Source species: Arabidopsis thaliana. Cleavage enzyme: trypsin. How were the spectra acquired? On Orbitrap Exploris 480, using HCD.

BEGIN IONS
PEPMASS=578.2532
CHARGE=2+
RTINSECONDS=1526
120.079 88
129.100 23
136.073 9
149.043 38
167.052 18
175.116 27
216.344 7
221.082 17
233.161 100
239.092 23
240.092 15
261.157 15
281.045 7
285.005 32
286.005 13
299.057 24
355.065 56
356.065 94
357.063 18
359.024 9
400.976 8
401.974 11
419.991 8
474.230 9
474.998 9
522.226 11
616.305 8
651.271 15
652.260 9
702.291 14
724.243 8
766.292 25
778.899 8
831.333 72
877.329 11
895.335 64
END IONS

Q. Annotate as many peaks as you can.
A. y1 +R (175.116); y4 +AM[Oxidation]E (522.226); y5 +E (651.271); y6 +D (766.292); y7 +E (895.335); b2 +FI (261.157); y6-CH4SO (702.291); y7-CH4SO (831.333); y7-H2O (877.329); a2 (233.161); immonium F (120.079)

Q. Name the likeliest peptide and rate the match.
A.
* FIEDEAM[Oxidation]ER: near certain

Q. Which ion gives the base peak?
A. You are looking at a2 at m/z 233.161, which corresponds to the first 2 residues (FI), charge 1+, minus CO.

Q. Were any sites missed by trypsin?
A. No missed sites.

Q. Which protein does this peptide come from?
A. Probable ribosome-binding factor A, chloroplastic (At4g34730, O65693), residues 160 to 168 (not unique: other genes encoding it, 1).

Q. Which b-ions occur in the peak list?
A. b2.